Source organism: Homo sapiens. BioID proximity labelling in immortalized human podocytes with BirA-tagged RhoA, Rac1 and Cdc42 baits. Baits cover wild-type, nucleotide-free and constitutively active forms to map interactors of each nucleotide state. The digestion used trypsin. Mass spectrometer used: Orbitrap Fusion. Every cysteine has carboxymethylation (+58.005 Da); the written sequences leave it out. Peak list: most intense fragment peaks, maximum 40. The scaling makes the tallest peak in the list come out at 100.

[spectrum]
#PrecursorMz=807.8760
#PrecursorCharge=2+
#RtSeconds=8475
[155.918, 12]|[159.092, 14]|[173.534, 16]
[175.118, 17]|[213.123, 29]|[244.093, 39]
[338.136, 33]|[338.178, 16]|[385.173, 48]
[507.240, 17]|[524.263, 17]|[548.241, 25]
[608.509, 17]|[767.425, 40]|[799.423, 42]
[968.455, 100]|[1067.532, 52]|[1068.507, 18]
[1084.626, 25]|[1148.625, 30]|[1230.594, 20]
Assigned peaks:
| m/z | ion |
|---|---|
| 968.455 | y7 |
| 1067.532 | y8 |
| 385.173 | b4 |
| 244.093 | internal AGD |
| 213.123 | b2 |
| 548.241 | b5 |
| 1230.594 | y9 |
| 524.263 | y3 |
| 507.240 | y3-NH3 |
| 175.118 | y1 |
| 338.178 | y2 |
| 159.092 | immonium W |
Peptide call: (fo)-IAGDYVSEEVWYR - high
Modified residues: formylation on the N-terminus
Precursor error: +0.8 ppm
Matched intensity: 63%
Bonds covered: 7 of 12
Precursor neutral mass: 1613.737 Da
Residues whose order the peaks leave open: I1-A2, G3-D4, S7-V10